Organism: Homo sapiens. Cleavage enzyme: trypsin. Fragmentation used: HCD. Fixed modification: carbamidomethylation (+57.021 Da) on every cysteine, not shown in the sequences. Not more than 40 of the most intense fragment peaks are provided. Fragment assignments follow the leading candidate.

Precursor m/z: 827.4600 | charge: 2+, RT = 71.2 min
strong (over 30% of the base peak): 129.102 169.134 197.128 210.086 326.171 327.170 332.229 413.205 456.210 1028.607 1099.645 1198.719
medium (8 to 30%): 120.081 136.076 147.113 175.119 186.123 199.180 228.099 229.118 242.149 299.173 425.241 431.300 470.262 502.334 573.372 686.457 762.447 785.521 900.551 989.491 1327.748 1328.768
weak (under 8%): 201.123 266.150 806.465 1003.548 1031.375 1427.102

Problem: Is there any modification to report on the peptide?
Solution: Yes, the peptide is modified: carbamylation on the N-terminus.

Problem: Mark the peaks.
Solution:
y1-18 129.102
y1 147.113
PV-28 internal 169.134
GK internal 186.123
PV internal 197.128
VE-28 internal 201.123
b2-18 210.086
b2 228.099
VE internal 229.118
AAV internal 242.149
a3 299.173
PVE internal 326.171
b3 327.170
y3 332.229
PVEV internal 425.241
y4 431.300
b4 456.210
y5 502.334
y6 573.372
y7 686.457
y15^2 762.447
y8 785.521
y9 900.551
y10 1028.607
y11 1099.645
y12 1198.719
y13 1327.748

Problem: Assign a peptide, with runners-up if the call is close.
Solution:
1) [Carbamyl]-SPVEVAQDVLAAVGKK | firm, 99%

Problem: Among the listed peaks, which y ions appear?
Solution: y1, y3, y4, y5, y6, y7, y8, y9, y10, y11, y12, y13 and y15.

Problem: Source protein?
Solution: Dehydrogenase/reductase SDR family member 7B (DHRS7B, Q6IAN0), residues 268 to 283.